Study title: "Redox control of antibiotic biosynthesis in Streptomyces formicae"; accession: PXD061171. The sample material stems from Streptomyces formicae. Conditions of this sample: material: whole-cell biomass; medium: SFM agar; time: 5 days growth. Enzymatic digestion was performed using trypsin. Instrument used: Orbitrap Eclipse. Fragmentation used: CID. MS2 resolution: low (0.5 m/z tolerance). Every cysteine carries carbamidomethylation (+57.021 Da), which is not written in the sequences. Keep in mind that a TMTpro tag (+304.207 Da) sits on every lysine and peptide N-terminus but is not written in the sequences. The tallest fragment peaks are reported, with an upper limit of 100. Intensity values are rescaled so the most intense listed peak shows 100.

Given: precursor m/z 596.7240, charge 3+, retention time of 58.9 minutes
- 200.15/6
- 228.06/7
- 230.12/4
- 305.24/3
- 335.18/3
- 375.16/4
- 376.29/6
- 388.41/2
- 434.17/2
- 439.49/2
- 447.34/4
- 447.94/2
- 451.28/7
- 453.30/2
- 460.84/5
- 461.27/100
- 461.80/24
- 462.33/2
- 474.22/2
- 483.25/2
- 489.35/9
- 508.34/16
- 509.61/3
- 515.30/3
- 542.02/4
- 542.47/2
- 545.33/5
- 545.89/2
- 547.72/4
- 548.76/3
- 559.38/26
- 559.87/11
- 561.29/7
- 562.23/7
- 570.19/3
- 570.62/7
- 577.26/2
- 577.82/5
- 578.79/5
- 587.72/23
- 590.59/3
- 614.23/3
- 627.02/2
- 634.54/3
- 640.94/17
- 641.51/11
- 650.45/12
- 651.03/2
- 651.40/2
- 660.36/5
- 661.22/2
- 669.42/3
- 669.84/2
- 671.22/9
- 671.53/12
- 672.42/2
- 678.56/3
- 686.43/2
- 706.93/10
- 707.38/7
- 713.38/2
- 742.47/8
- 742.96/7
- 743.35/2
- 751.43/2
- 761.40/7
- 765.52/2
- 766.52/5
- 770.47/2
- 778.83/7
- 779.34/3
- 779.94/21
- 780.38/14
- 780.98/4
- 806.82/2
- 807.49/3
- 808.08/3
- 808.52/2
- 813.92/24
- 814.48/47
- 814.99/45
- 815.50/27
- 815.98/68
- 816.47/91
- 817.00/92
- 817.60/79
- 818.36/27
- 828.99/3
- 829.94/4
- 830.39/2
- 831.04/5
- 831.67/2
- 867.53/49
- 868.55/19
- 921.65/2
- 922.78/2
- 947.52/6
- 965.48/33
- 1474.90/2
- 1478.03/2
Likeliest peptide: ALKPVYGK
Confidence in the match: almost certain, 99%
Formula: C66[13C]21H145N13[15N]6O19
Precursor mass error: +0.6 ppm
Intensity explained: 18%
Backbone bonds with an ion: 7 of 7
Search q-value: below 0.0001
Measured neutral mass: 1787.150 Da
Order taken from the database: none
Peaks accounted for:
451.28 y1
508.34 y2
671.53 y3
770.47 y4
867.53 y5
650.45 y6^2
706.93 y7^2
376.29 b1
489.35 b2
921.65 b3
461.80 b3^2
559.38 b5^2
640.94 b6^2
669.42 b7^2
672.42 y3 13C
868.55 y5 13C